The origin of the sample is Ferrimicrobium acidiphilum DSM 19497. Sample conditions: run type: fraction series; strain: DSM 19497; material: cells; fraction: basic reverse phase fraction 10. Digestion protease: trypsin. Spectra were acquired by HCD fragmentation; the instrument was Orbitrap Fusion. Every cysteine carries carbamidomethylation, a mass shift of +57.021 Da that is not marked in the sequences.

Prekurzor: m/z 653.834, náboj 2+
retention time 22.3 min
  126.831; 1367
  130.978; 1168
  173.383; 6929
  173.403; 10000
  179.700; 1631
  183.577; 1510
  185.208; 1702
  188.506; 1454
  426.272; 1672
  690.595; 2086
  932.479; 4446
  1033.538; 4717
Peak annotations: b_10 932.479, y_10 1033.538
Peptide call: SVSTSVVSNAERA
Estimated probability: 60%
Neutral mass: 1305.653 Da